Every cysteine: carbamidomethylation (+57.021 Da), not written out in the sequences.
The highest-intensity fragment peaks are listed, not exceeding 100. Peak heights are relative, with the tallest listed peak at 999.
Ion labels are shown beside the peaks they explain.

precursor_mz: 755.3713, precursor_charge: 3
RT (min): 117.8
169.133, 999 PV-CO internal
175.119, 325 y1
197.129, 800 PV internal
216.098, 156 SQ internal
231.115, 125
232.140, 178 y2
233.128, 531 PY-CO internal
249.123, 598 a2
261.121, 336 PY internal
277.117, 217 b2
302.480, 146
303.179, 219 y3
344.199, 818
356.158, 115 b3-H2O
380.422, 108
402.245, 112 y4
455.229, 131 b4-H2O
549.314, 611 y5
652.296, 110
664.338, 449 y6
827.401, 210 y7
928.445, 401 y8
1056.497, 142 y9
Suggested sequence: EFPVFLPYSQQTYDFVAGR 0.99
Modified residues: none
Calculated monoisotopic mass: 2263.0950 Da
Cleavages seen: 10 of 18
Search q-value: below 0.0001
Precursor neutral mass: 2263.092 Da
Order not shown by the fragments: E1-F2, P3-Q10

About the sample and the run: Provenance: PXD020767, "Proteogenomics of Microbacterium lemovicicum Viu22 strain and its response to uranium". Sample from Microbacterium sp. LEw-1055. Sample details: strain: Viu22. Proteolysis was carried out with trypsin. The instrument used was Q Exactive HF.